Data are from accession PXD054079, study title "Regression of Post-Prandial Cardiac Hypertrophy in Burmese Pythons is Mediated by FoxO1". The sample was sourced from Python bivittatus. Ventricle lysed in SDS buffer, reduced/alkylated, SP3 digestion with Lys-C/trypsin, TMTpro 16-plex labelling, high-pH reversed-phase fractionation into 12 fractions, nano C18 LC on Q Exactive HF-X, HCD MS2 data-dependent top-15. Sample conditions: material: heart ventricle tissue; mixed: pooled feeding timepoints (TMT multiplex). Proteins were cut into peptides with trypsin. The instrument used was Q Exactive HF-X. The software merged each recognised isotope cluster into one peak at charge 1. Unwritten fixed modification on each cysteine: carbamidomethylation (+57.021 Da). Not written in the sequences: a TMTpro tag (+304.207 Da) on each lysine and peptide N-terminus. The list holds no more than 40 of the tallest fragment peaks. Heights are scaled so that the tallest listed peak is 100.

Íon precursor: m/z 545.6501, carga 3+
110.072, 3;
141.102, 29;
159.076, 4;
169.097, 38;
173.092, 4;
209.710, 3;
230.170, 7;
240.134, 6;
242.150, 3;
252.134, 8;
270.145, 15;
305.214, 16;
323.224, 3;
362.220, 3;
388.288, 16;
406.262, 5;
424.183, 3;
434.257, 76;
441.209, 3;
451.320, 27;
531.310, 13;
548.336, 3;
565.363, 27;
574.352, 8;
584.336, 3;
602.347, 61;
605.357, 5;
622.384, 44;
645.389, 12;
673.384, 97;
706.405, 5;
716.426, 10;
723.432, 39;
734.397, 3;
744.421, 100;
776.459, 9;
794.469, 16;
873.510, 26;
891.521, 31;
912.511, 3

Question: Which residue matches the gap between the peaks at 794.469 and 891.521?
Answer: They sit 97.052 apart, and that matches proline (P) (residue mass 97.053).

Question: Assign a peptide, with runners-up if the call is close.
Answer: EPAAAPATGNK
ID confidence: secure
Could also be: none in contention

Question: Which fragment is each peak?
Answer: 451.32 (y1), 565.36 (y2), 622.38 (y3), 723.43 (y4), 362.22 (y4 2+), 794.47 (y5), 891.52 (y6), 434.26 (b1), 531.31 (b2), 602.35 (b3), 673.38 (b4), 744.42 (b5), 912.51 (b7), 548.34 (y2-NH3), 605.36 (y3-NH3), 706.41 (y4-NH3), 776.46 (y5-H2O), 873.51 (y6-H2O), 584.34 (b3-H2O), 406.26 (a1), 574.35 (a3), 645.39 (a4), 716.43 (a5), 141.10 (PA-CO internal), 159.08 (TG internal), 169.10 (PA internal), 173.09 (AT internal), 240.13 (PAA internal), 252.13 (PAT-H2O internal), 270.15 (PAT internal), 441.21 (PATGN internal), 305.21 (tag ion)

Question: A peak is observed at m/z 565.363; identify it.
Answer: m/z 565.363, ion y2, the last 2 residues (NK), charge 1+.